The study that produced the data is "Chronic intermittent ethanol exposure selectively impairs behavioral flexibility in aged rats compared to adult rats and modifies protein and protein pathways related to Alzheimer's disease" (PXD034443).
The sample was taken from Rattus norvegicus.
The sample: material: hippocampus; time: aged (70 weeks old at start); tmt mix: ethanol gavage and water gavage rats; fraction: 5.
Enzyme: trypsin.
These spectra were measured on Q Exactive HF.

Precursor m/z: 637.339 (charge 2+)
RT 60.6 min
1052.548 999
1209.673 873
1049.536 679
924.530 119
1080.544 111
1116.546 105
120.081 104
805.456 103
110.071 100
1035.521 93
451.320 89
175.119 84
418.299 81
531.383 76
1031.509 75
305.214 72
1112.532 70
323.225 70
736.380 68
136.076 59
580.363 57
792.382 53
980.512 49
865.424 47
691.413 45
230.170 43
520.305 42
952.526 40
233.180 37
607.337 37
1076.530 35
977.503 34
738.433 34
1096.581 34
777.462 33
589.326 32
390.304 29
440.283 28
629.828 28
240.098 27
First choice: (+304.21)-LLC(+57.02)NFM(+15.99)R [90%]
Mods: a TMTpro tag on the N-terminus, carbamidomethylation on C3 and oxidation on M6 | Explained intensity: 18% | Backbone bonds with an ion: 6 of 6 | Taxon: Rattus norvegicus | Order not shown by the fragments: none
Fragment ions: 120.081 is Imm-F, 175.119 is y1, 305.214 is cleaved tag, 390.304 is a1, 418.299 is b1, 531.383 is b2, 691.413 is b3, 777.462 is a4, 792.382 is y6-CH4SO, 805.456 is b4, 924.530 is a5, 952.526 is b5